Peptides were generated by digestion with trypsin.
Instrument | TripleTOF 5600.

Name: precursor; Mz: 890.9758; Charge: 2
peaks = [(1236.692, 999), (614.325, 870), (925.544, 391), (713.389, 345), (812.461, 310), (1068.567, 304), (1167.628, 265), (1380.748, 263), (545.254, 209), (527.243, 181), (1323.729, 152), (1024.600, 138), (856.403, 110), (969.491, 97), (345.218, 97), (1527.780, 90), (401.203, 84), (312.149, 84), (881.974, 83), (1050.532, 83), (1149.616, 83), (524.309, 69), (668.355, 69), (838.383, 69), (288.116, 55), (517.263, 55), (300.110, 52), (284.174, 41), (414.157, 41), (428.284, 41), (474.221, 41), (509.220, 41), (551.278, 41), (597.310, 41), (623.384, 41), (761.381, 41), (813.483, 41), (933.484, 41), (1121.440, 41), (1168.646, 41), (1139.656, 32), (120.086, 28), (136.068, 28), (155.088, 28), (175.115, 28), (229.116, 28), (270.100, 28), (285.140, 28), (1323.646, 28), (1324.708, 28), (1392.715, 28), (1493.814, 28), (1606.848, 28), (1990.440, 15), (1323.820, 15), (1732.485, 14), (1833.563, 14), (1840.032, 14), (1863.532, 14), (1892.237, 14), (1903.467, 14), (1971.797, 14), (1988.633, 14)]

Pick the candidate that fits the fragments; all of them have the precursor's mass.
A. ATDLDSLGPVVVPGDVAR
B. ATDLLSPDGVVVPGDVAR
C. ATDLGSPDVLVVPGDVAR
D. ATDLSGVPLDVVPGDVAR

Candidate C. Number of matched b and y ions: 13 for A, 13 for B, 20 for C and 15 for D.

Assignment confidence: secure
Peak assignments:
| m/z | ion |
|---|---|
| 229.116 | int DL |
| 288.116 | b3 |
| 345.218 | y3 |
| 401.203 | b4 |
| 517.263 | y5 |
| 524.309 | int PDVLV |
| 527.243 | b6-18 |
| 545.254 | b6 |
| 597.310 | y6-17 |
| 614.325 | y6 |
| 713.389 | y7 |
| 812.461 | y8 |
| 838.383 | b9-18 |
| 856.403 | b9 |
| 881.974 | parent-18^2 |
| 925.544 | y9 |
| 969.491 | b10 |
| 1024.600 | y10 |
| 1050.532 | b11-18 |
| 1068.567 | b11 |
| 1139.656 | y11 |
| 1149.616 | b12-18 |
| 1167.628 | b12 |
| 1236.692 | y12 |
| 1323.729 | y13 |
| 1380.748 | y14 |
| 1493.814 | y15 |
| 1606.848 | b17 |